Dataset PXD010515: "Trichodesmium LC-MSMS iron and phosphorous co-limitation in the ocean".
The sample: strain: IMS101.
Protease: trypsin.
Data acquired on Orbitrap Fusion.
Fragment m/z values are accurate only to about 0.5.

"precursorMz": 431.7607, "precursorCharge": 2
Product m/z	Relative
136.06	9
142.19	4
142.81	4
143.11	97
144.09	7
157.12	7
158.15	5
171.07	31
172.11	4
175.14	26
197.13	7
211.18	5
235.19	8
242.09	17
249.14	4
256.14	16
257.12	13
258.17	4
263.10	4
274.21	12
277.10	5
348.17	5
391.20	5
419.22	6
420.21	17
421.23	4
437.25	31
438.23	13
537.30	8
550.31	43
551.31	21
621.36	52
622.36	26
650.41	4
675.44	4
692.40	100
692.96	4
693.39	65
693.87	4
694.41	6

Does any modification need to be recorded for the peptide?
No, nothing to report.

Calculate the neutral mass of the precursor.
First m/z − 1.00728, then × 2: 861.507 Da.

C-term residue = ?
Arginine (R).

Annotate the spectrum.
175.14 -> y1+, 274.21 -> y2+, 437.25 -> y3+, 550.31 -> y4+, 621.36 -> y5+, 692.40 -> y6+, 171.07 -> b2+, 242.09 -> b3+, 157.12 -> y1-H2O+, 256.14 -> y2-H2O+, 419.22 -> y3-H2O+, 420.21 -> y3-NH3+, 675.44 -> y6-NH3+, 143.11 -> a2+, 136.06 -> imm Y, 421.23 -> y3-NH3+ M+1, 438.23 -> y3+ M+1, 622.36 -> y5+ M+1

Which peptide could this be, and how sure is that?
* GIAALYVR, probability 0.99

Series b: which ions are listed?
b2 and b3.

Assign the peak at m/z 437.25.
What appears at m/z 437.25 is y3+, namely the last 3 residues (YVR), charge 1+.

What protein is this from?
Cysteine desulfurase (Tery_4134, Q10X82), residues 208 to 215 (not unique: other genes encoding it, 1).

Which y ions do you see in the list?
y1, y2, y3, y4, y5 and y6.